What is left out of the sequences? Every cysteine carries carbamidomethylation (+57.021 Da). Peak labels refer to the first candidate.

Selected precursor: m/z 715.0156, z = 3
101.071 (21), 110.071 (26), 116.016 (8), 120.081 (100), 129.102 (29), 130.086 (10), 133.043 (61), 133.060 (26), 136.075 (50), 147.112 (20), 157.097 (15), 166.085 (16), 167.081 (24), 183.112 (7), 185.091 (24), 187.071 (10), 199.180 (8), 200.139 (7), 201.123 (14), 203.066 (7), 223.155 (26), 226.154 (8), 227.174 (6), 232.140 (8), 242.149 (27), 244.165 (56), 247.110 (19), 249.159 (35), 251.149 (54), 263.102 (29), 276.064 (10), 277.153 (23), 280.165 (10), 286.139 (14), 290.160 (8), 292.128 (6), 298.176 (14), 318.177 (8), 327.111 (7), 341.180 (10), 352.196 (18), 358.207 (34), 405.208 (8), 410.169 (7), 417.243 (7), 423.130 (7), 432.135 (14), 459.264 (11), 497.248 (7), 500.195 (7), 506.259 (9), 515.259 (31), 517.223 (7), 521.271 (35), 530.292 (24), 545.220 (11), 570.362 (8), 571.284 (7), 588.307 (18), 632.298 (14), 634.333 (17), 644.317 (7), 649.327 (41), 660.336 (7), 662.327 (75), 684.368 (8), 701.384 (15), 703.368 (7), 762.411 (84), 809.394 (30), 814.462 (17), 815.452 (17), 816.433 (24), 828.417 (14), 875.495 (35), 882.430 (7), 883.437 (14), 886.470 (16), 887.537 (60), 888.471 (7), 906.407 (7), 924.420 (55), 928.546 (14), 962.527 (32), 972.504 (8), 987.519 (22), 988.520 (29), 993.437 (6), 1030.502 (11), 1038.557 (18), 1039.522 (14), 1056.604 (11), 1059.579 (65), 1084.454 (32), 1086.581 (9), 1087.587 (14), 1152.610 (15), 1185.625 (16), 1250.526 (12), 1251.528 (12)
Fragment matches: {"101.071": "immonium Q", "110.071": "immonium H", "120.081": "immonium F", "129.102": "y1-H2O", "130.086": "y1-NH3", "133.043": "immonium C(cam)", "136.075": "immonium Y", "147.112": "y1", "157.097": "internal-PS-CO", "167.081": "internal-PS-H2O", "183.112": "internal-SI-H2O", "185.091": "internal-PS", "199.180": "internal-IL-CO", "201.123": "internal-SI", "223.155": "a2", "226.154": "y2-H2O", "227.174": "internal-IL", "242.149": "internal-LQ", "244.165": "y2", "251.149": "b2", "263.102": "internal-FD", "276.064": "internal-DC", "280.165": "internal-PSI-H2O", "292.128": "internal-QY", "298.176": "internal-PSI", "341.180": "y3-NH3", "352.196": "b3", "358.207": "y3", "410.169": "internal-FFD", "423.130": "internal-FDC", "497.248": "b4-H2O", "515.259": "b4", "521.271": "y4", "530.292": "y9++", "632.298": "y5-NH3", "634.333": "a5", "644.317": "b5-H2O", "649.327": "y5", "662.327": "b5", "762.411": "y6", "809.394": "b6", "875.495": "y7", "906.407": "b7-H2O", "924.420": "b7", "962.527": "y8", "1059.579": "y9", "1084.454": "b8", "1250.526": "b10-H2O", "1251.528": "b10-H2O 13C"}
Call: HLTYFFDCPSILQYNPK [99%]
Modifications: only the fixed ones; Calculated mass: 2142.0244 Da; Mass error: +0.2 ppm; Matched intensity: 66%; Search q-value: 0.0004; From protein: Chondroitin proteoglycan 2-like isoform X1 (LOC116296439, A0A6P8I5Q4); Residues: 92-108; Observed mass: 2142.025 Da; Specificity: one end was not made by the enzyme; Residues whose order the peaks leave open: H1-L2

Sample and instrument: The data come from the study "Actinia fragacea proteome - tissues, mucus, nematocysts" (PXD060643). Sample: Actinia fragacea. Experimental condition: material: nematocysts; extract: SDT buffer protein extract, trypsin digest. Peptides were generated by digestion with trypsin. Analysis was carried out on Q Exactive HF.